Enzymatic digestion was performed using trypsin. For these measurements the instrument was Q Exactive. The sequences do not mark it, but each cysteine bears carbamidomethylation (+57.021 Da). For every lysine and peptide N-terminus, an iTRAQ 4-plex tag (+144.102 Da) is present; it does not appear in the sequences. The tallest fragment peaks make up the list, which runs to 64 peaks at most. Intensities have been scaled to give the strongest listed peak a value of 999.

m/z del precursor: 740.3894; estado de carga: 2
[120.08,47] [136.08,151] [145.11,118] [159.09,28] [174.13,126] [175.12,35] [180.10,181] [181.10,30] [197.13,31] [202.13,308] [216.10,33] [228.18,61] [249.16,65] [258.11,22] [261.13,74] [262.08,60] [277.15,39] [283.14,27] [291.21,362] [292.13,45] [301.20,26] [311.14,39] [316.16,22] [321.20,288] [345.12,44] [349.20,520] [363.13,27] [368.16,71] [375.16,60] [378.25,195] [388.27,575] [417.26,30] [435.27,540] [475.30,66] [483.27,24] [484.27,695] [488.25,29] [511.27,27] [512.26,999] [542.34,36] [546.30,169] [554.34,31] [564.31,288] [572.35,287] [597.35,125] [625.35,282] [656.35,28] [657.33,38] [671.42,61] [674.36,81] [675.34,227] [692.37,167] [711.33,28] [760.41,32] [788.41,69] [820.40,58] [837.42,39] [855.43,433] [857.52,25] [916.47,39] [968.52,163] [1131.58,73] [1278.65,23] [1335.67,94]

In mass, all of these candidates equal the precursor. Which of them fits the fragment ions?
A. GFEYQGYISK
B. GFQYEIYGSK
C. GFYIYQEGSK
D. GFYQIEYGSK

Choose C, GFYIYQEGSK.

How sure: very strong
What each peak is: 120.08 is imm F, 136.08 is imm Y, 145.11 is tag ion, 174.13 is a1+, 202.13 is b1+, 249.16 is internal YI-CO, 258.11 is internal QE, 277.15 is internal YI, 283.14 is internal FY-CO, 291.21 is y1+, 292.13 is internal YQ, 311.14 is internal FY, 321.20 is a2+, 349.20 is b2+, 378.25 is y2+, 417.26 is y3-H2O+, 435.27 is y3+, 484.27 is a3+, 512.26 is b3+, 546.30 is y4-H2O+, 564.31 is y4+, 597.35 is a4+, 625.35 is b4+, 674.36 is y5-H2O+, 675.34 is y5-NH3+, 692.37 is y5+, 760.41 is a5+, 788.41 is b5+, 837.42 is y6-H2O+, 855.43 is y6+, 916.47 is b6+, 968.52 is y7+, 1131.58 is y8+, 1278.65 is y9+